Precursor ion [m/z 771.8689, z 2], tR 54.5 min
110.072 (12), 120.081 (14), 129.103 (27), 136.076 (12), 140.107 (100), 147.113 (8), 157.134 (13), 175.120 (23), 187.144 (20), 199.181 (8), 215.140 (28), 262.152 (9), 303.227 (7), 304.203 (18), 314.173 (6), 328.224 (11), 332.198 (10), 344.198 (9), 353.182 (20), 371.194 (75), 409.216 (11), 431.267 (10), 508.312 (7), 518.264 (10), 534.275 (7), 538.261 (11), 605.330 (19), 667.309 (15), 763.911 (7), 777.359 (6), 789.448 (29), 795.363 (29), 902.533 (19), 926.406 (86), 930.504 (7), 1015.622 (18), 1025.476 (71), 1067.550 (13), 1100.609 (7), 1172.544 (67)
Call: GEK(prop)FVMQEEFSR
Confidence: 0.90
Lower-ranked matches: none
Modified residues: propionylation on K3
Elemental formula: C68H103N17O22S
Theoretical neutral mass: 1541.7184 Da
Protein's organism: Homo sapiens
Precursor neutral mass: 1541.723 Da
Residues whose order the peaks leave open: G1-K3
Matched peaks:
175.12	y1
262.15	y2
409.22	y3
538.26	y4
667.31	y5
795.36	y6
926.41	y7
1025.48	y8
1172.54	y9
371.19	b3
518.26	b4
777.36	y6-H2O
353.18	b3-H2O
304.20	K(prop)F-CO internal
314.17	EK(prop) internal
332.20	K(prop)F internal
431.27	K(prop)FV internal
120.08	immonium F

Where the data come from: Sample species: Homo sapiens. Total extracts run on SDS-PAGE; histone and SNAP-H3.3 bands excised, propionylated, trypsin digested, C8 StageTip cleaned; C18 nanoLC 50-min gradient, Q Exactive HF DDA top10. The proteins had been digested by trypsin. Spectra were acquired by HCD fragmentation; the instrument was Q Exactive HF.